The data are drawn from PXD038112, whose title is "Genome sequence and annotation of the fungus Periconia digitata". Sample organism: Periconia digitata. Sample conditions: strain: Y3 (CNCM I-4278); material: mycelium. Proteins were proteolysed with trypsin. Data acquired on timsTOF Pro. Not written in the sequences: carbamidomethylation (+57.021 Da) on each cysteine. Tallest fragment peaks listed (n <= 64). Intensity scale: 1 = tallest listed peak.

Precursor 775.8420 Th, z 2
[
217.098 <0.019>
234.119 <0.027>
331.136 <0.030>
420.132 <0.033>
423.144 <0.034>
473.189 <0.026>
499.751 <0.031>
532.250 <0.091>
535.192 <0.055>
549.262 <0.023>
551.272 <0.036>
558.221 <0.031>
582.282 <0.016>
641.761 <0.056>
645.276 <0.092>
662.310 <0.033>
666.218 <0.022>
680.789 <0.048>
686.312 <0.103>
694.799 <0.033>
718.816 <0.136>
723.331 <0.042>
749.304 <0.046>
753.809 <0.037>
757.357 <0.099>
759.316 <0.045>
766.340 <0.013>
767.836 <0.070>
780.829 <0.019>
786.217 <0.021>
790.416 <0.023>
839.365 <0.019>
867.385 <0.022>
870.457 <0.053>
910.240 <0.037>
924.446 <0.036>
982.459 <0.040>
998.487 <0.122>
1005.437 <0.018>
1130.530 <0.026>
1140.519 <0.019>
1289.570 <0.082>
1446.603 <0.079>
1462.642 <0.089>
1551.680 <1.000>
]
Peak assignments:
y(5): 549.262
y(6): 686.312
y(7): 757.357
y(8): 870.457
y(10): 998.487
y(10)^2+: 499.751
y(12): 1289.570
y(13)^2+: 718.816
y(9)-NH3: 924.446
int CMGA: 420.132
Rank 1: NFCMGALAHSNNSK
Estimated probability: 0.99
Mods: only the fixed ones; Calculated monoisotopic mass: 1549.6766 Da; Bonds covered: 7 of 13; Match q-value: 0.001; Source protein: FAD/NAD(P)-binding domain-containing protein (PDIGIT_LOCUS13731, A0A9W4XWA4); Location: 435-448; Protein's organism: Periconia digitata; Peptide ends: one end was not made by the enzyme